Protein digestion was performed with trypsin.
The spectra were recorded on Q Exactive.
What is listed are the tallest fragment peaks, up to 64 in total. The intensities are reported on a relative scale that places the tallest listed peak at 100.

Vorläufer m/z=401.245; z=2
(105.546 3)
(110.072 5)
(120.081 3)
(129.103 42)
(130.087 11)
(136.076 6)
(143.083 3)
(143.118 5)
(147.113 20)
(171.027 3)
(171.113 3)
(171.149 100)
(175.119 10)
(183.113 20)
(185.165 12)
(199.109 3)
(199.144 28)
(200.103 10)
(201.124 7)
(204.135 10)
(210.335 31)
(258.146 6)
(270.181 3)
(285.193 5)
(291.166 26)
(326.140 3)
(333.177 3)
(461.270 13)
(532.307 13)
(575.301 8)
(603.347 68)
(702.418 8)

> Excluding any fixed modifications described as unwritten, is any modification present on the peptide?
No, none to report.

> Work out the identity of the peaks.
147.113	y1
204.135	y2
291.166	y3
461.270	y5
532.307	y6
603.347	y7
702.418	y8
199.144	b2
270.181	b3
129.103	y1-H2O
130.087	y1-NH3
258.146	y6-NH3++
171.149	a2
143.083	int. AA
143.118	int. VA-CO
171.113	int. VA
183.113	int. LS-H2O
200.103	int. AAG
201.124	int. LS

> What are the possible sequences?
VVAAGLSGK (99%)

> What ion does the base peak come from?
The ion at m/z 171.149 is a2, corresponding to the first 2 residues (VV), charge 1+, minus CO.

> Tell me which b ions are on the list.
b2 and b3.